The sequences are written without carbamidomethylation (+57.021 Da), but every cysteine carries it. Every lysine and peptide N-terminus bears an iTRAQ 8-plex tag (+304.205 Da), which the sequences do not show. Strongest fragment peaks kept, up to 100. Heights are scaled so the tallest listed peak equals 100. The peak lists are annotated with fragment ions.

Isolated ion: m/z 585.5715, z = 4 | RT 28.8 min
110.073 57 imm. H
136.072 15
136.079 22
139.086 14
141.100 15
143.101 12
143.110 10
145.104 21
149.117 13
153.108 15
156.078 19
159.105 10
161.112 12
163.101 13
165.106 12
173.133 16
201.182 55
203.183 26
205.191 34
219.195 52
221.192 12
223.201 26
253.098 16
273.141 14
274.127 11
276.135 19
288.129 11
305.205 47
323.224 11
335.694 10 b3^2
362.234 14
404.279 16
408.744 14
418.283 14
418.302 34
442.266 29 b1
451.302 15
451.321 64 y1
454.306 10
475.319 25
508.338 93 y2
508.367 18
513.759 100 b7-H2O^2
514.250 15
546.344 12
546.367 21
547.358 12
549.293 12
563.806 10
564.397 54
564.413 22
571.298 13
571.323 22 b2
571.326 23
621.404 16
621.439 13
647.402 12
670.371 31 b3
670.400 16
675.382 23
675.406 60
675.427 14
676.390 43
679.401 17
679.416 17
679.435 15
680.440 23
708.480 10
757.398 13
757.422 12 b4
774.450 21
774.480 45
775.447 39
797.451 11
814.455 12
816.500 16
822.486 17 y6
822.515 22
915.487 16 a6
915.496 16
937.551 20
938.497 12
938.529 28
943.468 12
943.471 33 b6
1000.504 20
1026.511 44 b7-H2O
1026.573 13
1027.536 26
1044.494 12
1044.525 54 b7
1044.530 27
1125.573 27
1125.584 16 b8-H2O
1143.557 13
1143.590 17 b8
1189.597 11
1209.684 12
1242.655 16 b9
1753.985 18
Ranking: {"HEVSGETVVFQGGSLGK": "very high, 99%"}
Explained intensity: 28%
Precursor neutral mass: 2338.257 Da
Order not shown by the fragments: G5-E6, F10-Q11, G12-L15

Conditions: Source organism: Felis catus. Sample conditions: time: 7 days post-infection. Digestion was done with trypsin. Instrument | TripleTOF 5600.